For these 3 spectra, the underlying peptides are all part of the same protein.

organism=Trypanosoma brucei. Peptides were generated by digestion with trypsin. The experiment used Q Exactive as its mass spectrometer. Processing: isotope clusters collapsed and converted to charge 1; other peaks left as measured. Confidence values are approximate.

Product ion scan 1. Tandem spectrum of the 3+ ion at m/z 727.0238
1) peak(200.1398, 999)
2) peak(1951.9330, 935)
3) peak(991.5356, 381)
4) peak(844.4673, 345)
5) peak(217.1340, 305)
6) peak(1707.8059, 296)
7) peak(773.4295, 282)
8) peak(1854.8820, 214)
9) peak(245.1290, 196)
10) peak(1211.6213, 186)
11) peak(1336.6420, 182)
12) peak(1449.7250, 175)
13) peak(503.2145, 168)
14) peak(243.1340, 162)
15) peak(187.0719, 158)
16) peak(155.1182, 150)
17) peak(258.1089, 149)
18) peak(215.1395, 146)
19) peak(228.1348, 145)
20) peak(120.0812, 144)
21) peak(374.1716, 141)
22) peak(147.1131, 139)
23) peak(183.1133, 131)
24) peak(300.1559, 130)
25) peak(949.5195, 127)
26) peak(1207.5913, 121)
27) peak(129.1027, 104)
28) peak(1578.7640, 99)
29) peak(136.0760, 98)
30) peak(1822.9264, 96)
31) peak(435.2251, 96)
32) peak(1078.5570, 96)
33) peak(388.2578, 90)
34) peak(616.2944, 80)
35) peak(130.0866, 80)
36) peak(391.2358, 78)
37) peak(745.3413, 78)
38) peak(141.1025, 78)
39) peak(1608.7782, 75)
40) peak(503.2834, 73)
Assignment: NIPFEELEEEGNFKDAAVK
P(correct): 0.99
Marked peaks: F immonium = 120.08, y1-H2O+ = 129.10, y1-NH3+ = 130.09, y1+ = 147.11, int EG = 187.07, a2+ = 200.14, int EL-CO = 215.14, int PF-CO = 217.13, b2+ = 228.13, int EL = 243.13, int PF = 245.13, int DAA = 258.11, int PFE = 374.17, y4+ = 388.26, int PFEE = 503.21, y5+ = 503.28, int PFEEL = 616.29, int PFEELE = 745.34, y9+ = 949.52, y10+ = 1078.56, y11+ = 1207.59, y12+ = 1336.64, y13+ = 1449.73, y14+ = 1578.76, y15+ = 1707.81, y16+ = 1854.88, y17+ = 1951.93

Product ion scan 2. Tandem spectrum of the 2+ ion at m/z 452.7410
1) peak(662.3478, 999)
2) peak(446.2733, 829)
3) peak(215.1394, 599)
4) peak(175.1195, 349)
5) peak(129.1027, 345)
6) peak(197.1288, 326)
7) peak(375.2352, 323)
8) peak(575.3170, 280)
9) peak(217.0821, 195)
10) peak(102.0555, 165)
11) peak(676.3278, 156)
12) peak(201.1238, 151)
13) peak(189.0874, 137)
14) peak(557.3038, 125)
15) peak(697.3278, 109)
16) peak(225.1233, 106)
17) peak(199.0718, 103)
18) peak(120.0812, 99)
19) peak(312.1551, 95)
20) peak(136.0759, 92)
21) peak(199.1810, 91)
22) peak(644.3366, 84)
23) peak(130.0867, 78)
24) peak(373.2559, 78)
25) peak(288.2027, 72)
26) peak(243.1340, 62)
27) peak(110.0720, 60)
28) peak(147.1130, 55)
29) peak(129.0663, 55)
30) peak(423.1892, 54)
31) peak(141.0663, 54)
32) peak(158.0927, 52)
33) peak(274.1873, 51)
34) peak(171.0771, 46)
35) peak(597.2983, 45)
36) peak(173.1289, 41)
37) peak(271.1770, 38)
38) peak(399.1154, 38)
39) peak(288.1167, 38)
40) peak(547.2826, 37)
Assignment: ELSEASLR
P(correct): 0.99
Marked peaks: a1+ = 102.06, y1-NH3+ = 158.09, int LS-CO = 173.13, y1+ = 175.12, int SE-CO = 189.09, int SE-H2O = 199.07, int LS = 201.12, a2+ = 215.14, int SE = 217.08, b2-H2O+ = 225.12, b2+ = 243.13, y2-NH3+ = 271.18, int SEA = 288.12, y2+ = 288.20, b3-H2O+ = 312.16, y3+ = 375.24, y4+ = 446.27, y5-H2O+ = 557.30, y5+ = 575.32, y6-H2O+ = 644.34, y6+ = 662.35

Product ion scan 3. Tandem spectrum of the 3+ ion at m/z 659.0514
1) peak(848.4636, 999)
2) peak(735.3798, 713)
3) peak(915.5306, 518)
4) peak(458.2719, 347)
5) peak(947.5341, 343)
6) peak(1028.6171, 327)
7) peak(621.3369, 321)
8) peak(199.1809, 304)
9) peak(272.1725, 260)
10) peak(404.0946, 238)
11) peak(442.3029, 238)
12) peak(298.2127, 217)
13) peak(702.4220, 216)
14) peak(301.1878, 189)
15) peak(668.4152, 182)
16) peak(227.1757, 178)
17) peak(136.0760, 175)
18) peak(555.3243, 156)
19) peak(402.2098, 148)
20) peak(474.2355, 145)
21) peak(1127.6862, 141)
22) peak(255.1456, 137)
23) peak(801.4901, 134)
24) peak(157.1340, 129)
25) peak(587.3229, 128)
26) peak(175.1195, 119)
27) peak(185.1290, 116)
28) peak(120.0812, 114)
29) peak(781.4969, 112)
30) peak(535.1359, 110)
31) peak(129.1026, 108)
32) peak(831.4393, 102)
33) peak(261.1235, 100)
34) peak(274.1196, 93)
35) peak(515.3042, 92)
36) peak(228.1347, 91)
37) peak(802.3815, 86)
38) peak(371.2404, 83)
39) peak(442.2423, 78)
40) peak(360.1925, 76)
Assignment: KTIVPYVNLVINYSVPR
P(correct): 0.99
Marked peaks: Y immonium = 136.08, y1+ = 175.12, int NL = 228.13, y2-NH3+ = 255.15, int PY = 261.12, y2+ = 272.17, int VPY = 360.19, y3+ = 371.24, b4+ = 442.30, y4+ = 458.27, int PYVN = 474.24, int PYVNL = 587.32, y5+ = 621.34, b6+ = 702.42, y6+ = 735.38, b7+ = 801.49, y7-NH3+ = 831.44, y7+ = 848.46, b8+ = 915.53, y8+ = 947.53, b9+ = 1028.62, b10+ = 1127.69

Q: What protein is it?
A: C3H1-type domain-containing protein (Tb11.46.0009, Q386W1).

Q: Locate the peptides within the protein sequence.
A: ELSEASLR (290-297), KTIVPYVNLVINYSVPR (414-430), NIPFEELEEEGNFKDAAVK (469-487).

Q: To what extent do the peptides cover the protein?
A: 9%, that is 44 of 517 residues.